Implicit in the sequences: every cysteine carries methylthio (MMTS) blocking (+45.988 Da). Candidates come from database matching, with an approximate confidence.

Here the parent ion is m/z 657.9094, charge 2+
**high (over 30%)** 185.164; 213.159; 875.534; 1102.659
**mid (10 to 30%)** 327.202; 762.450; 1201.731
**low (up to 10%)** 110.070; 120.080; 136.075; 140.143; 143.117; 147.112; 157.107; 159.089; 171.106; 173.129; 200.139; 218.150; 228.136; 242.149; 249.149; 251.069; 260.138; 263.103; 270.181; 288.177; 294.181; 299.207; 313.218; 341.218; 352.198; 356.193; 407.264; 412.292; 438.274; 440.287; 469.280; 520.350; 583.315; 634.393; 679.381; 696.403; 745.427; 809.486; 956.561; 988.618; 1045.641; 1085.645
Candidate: IVGGIIQNILFK
Estimated confidence: 99%
Mods: none | Share of listed intensity explained: 89% | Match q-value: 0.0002
Assigned peaks:
1102.659 → y10
185.164 → a2
875.534 → y7
213.159 → b2
762.450 → y6
327.202 → b4
1201.731 → y11
120.080 → immonium F
1045.641 → y9
634.393 → y5
341.218 → int NIL
294.181 → y2
228.136 → int NI
412.292 → a5
407.264 → y3
299.207 → a4
147.112 → y1
988.618 → y8
440.287 → b5
469.280 → int IIQN
356.193 → int IQN
270.181 → b3
745.427 → y6-NH3
520.350 → y4
200.139 → int NI-CO
1085.645 → y10-NH3
242.149 → int IQ
438.274 → y7++

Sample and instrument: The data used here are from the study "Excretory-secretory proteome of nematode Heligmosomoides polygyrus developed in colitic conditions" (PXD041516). Source species: Heligmosomoides polygyrus bakeri. The sample: material: excretory-secretory products; time: L4 stage (6 days post infection). Proteolysis: trypsin. Instrument: LTQ Orbitrap Elite.